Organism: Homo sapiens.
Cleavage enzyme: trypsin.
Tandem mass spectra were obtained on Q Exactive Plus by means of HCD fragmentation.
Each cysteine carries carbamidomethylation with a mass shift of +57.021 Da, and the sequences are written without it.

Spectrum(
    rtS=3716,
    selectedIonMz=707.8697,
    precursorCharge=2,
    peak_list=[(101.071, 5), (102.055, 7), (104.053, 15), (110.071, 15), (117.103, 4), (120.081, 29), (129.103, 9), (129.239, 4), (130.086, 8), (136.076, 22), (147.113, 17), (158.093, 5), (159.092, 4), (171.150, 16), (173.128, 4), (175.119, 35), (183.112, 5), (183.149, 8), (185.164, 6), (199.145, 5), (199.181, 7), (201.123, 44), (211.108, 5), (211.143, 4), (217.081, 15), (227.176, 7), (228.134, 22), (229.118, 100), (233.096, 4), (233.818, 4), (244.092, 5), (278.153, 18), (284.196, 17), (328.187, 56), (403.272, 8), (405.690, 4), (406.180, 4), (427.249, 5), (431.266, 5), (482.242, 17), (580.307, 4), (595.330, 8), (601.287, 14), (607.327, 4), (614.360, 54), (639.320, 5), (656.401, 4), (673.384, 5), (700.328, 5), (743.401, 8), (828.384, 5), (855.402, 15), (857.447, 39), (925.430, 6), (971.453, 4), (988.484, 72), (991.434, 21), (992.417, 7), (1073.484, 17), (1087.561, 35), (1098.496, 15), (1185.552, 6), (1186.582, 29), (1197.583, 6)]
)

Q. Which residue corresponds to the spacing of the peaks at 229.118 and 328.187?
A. Difference 99.069, in line with valine (V) (residue mass 99.068).

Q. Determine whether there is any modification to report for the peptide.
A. No modifications to list.

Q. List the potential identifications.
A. VEVVMNEPITQR, probability 99%

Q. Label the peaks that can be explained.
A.
101.071 immonium Q
102.055 immonium E
104.053 immonium M
158.093 y1-17
171.150 int. VV-28
175.119 y1
183.149 int. PI-28
199.145 int. VV
201.123 a2
211.108 b2-18
211.143 int. PI
229.118 b2
244.092 int. NE
328.187 b3
427.249 b4
614.360 y5
743.401 y6
857.447 y7
971.453 y8-17
988.484 y8
1087.561 y9

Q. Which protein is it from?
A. FRAS1-related extracellular matrix protein 1 (FREM1, Q5H8C1), residues 60 to 71.

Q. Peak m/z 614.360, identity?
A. The signal at m/z 614.360 is annotated y5: the last 5 residues (PITQR), charge 1+.

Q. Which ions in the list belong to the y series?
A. y1, y5, y6, y7, y8 and y9.